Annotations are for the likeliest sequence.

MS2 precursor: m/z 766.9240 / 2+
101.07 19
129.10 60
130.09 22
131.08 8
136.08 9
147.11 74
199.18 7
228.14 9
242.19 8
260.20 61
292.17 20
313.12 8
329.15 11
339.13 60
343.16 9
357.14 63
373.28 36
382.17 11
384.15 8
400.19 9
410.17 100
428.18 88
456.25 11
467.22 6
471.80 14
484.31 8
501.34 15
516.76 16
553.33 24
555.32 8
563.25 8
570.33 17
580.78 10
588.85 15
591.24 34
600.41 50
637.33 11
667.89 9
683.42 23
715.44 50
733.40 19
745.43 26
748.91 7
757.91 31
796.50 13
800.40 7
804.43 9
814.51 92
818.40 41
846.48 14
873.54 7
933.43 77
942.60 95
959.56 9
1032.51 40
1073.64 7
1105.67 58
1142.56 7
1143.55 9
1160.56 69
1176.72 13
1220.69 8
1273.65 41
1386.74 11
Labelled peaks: 147.11 y1 +K; 260.20 y2 +L; 373.28 y3 +L; 501.34 y4 +Q; 600.41 y5 +V; 715.44 y6 +D; 814.51 y7 +V; 942.60 y8 +K; 471.80 y8++; 1105.67 y9 +Y; 553.33 y9++; 588.85 y10++ +A; 667.89 y12++ +GT; 357.14 b4; 428.18 b5 +A; 591.24 b6 +Y; 818.40 b8 +KV; 933.43 b9 +D; 467.22 b9++; 1032.51 b10 +V; 516.76 b10++; 1160.56 b11 +Q; 580.78 b11++; 1273.65 b12 +L; 637.33 b12++; 129.10 y1-H2O; 130.09 y1-NH3; 242.19 y2-H2O; 484.31 y4-NH3; 339.13 b4-H2O; 410.17 b5-H2O; 800.40 b8-H2O; 1142.56 b11-H2O; 329.15 a4; 400.19 a5; 563.25 a6; 757.91 precursor-H2O++; 228.14 int. VQ; 292.17 int. YK; 343.16 int. DVQ; 456.25 int. DVQL; 101.07 imm. Q; 136.08 imm. Y
Peptide: [Gln->pyro-Glu]-QSGTAYKVDVQLLK, 0.99
Molecular formula: C69H113N17O22
Monoisotopic mass: 1531.8246 Da
Precursor error: +5.8 ppm
Matched intensity: 86%
Cleavages seen: 11 of 13
Protein match: S-layer protein (slp, Q6M088)
Location: 303-316
Species: Methanococcus maripaludis

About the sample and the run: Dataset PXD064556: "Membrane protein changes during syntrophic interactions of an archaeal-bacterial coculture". Species listed for the study: Nitratidesulfovibrio vulgaris str. Hildenborough and Methanococcus maripaludis S2. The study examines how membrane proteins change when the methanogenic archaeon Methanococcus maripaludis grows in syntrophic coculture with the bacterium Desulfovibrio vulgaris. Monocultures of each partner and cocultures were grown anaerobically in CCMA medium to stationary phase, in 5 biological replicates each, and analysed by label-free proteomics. Conditions of this sample: material: whole cells; medium: CCMA medium, anaerobic, 37 °C; time: stationary phase. Digestion of the proteins employed trypsin. Acquisition: HCD on Orbitrap Exploris 480.